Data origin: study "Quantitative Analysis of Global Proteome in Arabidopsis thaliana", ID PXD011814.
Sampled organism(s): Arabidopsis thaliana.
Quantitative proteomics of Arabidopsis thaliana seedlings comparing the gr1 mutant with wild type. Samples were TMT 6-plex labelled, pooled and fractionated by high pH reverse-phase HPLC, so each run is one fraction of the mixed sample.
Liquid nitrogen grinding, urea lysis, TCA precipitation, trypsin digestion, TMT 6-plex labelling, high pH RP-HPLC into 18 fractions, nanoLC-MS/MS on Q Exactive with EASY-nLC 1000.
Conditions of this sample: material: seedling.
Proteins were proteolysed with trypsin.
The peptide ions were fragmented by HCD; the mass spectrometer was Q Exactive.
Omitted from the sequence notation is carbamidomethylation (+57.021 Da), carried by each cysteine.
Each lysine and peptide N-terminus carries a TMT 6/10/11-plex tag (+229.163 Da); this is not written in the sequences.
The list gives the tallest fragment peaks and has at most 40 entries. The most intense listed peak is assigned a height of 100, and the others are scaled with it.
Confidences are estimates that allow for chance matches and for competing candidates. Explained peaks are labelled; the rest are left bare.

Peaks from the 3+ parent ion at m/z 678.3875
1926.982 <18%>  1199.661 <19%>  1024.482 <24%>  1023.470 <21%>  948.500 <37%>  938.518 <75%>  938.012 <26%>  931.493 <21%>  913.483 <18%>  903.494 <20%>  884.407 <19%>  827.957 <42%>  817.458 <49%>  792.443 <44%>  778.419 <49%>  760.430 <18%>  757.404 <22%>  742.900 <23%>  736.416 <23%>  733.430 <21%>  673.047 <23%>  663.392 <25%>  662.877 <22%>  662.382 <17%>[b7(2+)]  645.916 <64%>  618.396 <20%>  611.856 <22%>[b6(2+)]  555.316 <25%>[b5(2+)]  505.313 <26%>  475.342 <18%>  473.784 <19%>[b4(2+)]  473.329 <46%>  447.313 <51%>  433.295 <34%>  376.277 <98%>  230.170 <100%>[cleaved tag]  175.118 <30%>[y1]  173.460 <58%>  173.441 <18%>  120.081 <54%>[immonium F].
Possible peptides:
  TEKEYLTFLAGFR [99%]
Modified residues: only the fixed ones
Chemical formula: C90[13C]8H151N19[15N]2O25
Calculated monoisotopic mass: 2032.1399 Da
Mass error: +0.4 ppm
Matched intensity: 20%
Cleavages seen: 5 of 12
Neutral mass: 2032.141 Da
Order not shown by the fragments: T1-E4, F8-F12